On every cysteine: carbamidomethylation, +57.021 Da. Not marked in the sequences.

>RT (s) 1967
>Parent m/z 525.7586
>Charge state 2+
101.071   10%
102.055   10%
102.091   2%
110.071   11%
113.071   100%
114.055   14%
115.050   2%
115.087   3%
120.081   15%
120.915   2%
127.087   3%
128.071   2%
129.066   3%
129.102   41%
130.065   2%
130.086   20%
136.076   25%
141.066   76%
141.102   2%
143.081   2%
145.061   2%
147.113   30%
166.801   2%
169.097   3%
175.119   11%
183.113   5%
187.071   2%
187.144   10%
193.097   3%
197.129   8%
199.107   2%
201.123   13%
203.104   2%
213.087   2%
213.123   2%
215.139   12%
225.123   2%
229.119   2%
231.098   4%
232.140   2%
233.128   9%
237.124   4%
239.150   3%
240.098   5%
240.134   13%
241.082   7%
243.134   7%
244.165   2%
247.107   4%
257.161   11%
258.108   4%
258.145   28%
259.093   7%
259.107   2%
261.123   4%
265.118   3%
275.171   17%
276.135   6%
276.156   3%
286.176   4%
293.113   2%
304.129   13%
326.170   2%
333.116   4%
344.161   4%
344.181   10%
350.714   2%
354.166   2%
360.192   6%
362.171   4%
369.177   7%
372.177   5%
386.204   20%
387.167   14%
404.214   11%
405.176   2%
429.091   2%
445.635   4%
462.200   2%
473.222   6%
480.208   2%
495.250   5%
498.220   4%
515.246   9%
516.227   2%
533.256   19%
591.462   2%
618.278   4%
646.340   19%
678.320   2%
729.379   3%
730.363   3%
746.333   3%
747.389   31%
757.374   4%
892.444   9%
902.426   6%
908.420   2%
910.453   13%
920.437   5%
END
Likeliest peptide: [Carbamyl]-PYTLEEQK (confidence 0.99)
Modified residues: carbamylation on the N-terminus | Chemical formula: C46H71N11O17 | Theoretical neutral mass: 1049.5029 Da | Error: -0.3 ppm | Bonds covered: 7 of 7 | Protein: Sodium/potassium-transporting ATPase subunit beta-3 (ATP1B3, P54709) | Species: Homo sapiens | Measured neutral mass: 1049.503 Da
Assignments:
  101.071 imm Q
  102.055 imm E
  113.071 a1
  129.102 y1-H2O
  130.086 y1-NH3
  136.076 imm Y
  141.066 b1
  147.113 y1
  187.144 internal-TL-CO
  197.129 internal-TL-H2O
  215.139 internal-TL
  225.123 internal-LE-H2O
  231.098 internal-EE-CO
  237.124 internal-YT-CO
  240.098 internal-EQ-H2O
  241.082 internal-EE-H2O
  243.134 internal-LE
  247.107 internal-YT-H2O
  257.161 y2-H2O
  258.108 internal-EQ
  258.145 y2-NH3
  259.093 internal-EE
  265.118 internal-YT
  275.171 y2
  276.135 a2
  304.129 b2
  326.170 internal-TLE-H2O
  344.181 internal-TLE
  354.166 internal-LEE-H2O
  372.177 internal-LEE
  386.204 y3-H2O
  387.167 b3-H2O
  404.214 y3
  405.176 b3
  473.222 internal-TLEE
  515.246 y4-H2O
  516.227 y4-NH3
  533.256 y4
  646.340 y5
  729.379 y6-H2O
  730.363 y6-NH3
  747.389 y6
  892.444 y7-H2O
  910.453 y7

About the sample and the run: Sampled organism(s): Homo sapiens. Sample details: clinical group: histologically normal; time: adult; material: adrenal gland; extract: basic reversed-phase peptide fractionation; method: basic reversed-phase fractionation, LTQ Orbitrap Velos; fraction: 25. Proteolysis was carried out with trypsin. MS/MS fragmentation: HCD.